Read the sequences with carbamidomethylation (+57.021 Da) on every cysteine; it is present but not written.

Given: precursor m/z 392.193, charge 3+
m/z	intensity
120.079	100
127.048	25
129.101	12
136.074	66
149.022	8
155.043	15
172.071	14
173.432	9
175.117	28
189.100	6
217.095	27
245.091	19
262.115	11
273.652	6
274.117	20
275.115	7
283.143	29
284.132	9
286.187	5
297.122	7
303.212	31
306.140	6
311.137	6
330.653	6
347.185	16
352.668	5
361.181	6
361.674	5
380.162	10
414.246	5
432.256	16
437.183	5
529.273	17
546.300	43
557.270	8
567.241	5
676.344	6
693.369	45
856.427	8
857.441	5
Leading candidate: GNFYFNEKR
Reliability: almost certain, 99%
PTMs: none; Chemical formula: C54H75N15O15; Monoisotopic mass: 1173.5567 Da; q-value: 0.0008; Source protein: Fe(3+) ions import ATP-binding protein FbpC (fbpC, Q8RGC8); Taxon: Fusobacterium nucleatum
Fragment assignments: 120.079 = F immonium, 136.074 = Y immonium, 693.369 = y5, 546.300 = y4, 303.212 = y2, 283.143 = int(FY-CO), 175.117 = y1, 529.273 = y4-NH3, 432.256 = y3, 347.185 = y5²⁺, 155.043 = b2-NH3, 172.071 = b2, 262.115 = int(NF), 856.427 = y6, 676.344 = y5-NH3, 273.652 = y4²⁺, 311.137 = int(FY), 286.187 = y2-NH3, 414.246 = y3-H2O

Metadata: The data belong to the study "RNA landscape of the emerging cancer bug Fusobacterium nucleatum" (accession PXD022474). Organism: Fusobacterium nucleatum subsp. nucleatum ATCC 23726. Conditions of this sample: strain: ATCC 23726. Protease used: trypsin. Run on Orbitrap Fusion, fragmented with HCD.